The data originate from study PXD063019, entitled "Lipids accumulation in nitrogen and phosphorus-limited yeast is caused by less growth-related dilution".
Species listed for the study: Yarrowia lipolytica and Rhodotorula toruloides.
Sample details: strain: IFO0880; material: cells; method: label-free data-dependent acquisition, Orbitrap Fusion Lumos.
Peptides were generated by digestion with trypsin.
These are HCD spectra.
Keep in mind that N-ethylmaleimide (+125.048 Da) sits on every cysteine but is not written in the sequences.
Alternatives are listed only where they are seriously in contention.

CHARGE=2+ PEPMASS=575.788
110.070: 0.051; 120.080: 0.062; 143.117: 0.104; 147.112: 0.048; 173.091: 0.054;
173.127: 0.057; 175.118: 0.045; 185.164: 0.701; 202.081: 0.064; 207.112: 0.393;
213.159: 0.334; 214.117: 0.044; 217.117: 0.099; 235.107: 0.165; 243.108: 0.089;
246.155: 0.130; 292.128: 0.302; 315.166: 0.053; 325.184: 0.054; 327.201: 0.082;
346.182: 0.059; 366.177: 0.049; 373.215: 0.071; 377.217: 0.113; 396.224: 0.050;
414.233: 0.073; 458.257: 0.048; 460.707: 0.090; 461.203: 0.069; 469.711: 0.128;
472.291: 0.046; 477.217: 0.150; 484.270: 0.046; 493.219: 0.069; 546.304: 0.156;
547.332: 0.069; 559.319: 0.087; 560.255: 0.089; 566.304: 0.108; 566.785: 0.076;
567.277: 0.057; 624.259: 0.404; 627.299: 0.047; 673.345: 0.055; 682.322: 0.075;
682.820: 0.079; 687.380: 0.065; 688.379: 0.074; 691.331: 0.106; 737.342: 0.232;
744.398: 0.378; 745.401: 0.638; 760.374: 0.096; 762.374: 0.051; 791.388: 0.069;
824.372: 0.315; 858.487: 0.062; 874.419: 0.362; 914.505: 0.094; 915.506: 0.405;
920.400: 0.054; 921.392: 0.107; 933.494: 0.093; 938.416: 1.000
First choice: LVNSLM(ox)MNGR - tentative / LVNSLMM(ox)NGR - tentative
Explained peaks (top candidate):
m/z 175.118: y1 +R
m/z 346.182: y3 +NG
m/z 477.217: y4 +M
m/z 624.259: y5 +M(ox)
m/z 737.342: y6 +L
m/z 824.372: y7 +S
m/z 938.416: y8 +N
m/z 469.711: y8++
m/z 213.159: b2 +LV
m/z 327.201: b3 +N
m/z 414.233: b4 +S
m/z 560.255: y5-CH4SO
m/z 673.345: y6-CH4SO
m/z 760.374: y7-CH4SO
m/z 874.419: y8-CH4SO
m/z 920.400: y8-H2O
m/z 921.392: y8-NH3
m/z 460.707: y8-H2O++
m/z 461.203: y8-NH3++
m/z 396.224: b4-H2O
m/z 185.164: a2
m/z 566.785: prec-H2O++
m/z 567.277: prec-NH3++
m/z 202.081: int. NS
m/z 214.117: int. VN
m/z 315.166: int. NSL